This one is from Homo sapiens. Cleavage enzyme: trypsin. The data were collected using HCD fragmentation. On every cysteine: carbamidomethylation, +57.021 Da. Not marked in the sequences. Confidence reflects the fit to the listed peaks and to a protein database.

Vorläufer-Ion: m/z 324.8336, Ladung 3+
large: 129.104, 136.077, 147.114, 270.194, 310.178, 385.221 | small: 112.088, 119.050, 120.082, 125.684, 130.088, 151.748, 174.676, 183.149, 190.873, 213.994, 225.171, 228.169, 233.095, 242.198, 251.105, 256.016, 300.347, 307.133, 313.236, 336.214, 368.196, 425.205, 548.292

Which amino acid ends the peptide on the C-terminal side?
Lysine, written K.

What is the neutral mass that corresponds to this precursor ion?
It comes to 971.479 Da, via (m/z − 1.00728) × 3.

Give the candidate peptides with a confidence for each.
{"RLDYDYK": "high, 98%"}

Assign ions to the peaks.
147.114,y1 +K
310.178,y2 +Y
425.205,y3 +D
270.194,b2 +RL
385.221,b3 +D
129.104,y1-H2O
130.088,y1-NH3
368.196,b3-NH3
242.198,a2
112.088,imm(R-NH3)
136.077,imm(Y)

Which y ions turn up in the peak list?
y1, y2 and y3.

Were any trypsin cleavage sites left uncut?
1 skipped, after R1.

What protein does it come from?
Endophilin-A3 (SH3GL3, Q99963), residues 165 to 171.

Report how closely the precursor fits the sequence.
By calculation the m/z is 324.8310, which means an error of +7.9 ppm.